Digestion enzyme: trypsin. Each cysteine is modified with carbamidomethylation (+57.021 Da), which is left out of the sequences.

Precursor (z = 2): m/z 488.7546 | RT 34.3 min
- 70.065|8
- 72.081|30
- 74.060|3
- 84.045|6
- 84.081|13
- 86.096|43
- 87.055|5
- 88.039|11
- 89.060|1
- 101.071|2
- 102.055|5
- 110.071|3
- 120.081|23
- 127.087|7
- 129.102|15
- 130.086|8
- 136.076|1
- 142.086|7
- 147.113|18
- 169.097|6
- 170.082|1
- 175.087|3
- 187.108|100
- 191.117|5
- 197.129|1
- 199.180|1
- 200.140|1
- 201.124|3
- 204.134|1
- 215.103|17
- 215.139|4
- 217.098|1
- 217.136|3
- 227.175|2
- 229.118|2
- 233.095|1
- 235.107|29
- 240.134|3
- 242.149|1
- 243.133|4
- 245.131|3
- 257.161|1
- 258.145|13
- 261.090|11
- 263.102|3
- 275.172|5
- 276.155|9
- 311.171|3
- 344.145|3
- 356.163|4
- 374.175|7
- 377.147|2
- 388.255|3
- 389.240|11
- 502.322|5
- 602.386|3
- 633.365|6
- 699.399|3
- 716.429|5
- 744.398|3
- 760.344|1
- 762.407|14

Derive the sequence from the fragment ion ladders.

In neutral form, the 2+ precursor at m/z 488.7546 has a mass of 975.495 Da.

The y ions, taken from the C-terminus, build up from water plus a proton (19.018):
y1 147.113: +128.095 = K
y2 276.155: +129.042 = E
y3 389.240: +113.085 = L/I
y4 502.322: +113.082 = L/I
y5 633.365: +131.043 = M
y6 762.407: +129.042 = E
Gap between the last y ion and the whole peptide (MH+): 214.09 = a mass that would fit D + V

b ladder from the N-terminus, baseline proton = 1.007:
b2 215.103: +214.096 = a mass that would fit D + V
b3 344.145: +129.042 = E

So far the sequence reads {214.096}EMLLEK, with masses in place of the unread parts. L stands for leucine or isoleucine, which have the same mass.

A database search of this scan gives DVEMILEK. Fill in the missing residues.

214.096 = DV (calculated 214.095)
Its calculated mass is 975.495 Da, and the precursor gives 975.495.

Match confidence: near certain, 99%
Peak labels:
mz,ion
187.108,a2
86.096,immonium L/I
72.081,immonium V
147.113,y1
215.103,b2
129.102,y1-18
762.407,y6
258.145,y2-18
84.081,immonium K-17
261.090,int(EM)
389.240,y3
88.039,a1
276.155,y2
130.086,y1-17
374.175,int(EMI)
84.045,immonium E-18
633.365,y5
502.322,y4
102.055,immonium E
356.163,int(EMI-18)
243.133,int(LE)
215.139,int(LE-28)
245.131,int(MI)
344.145,b3
744.398,y6-18
201.124,int(VE-28)
217.136,int(MI-28)
227.175,int(IL)
229.118,int(VE)
233.095,int(EM-28)
199.180,int(IL-28)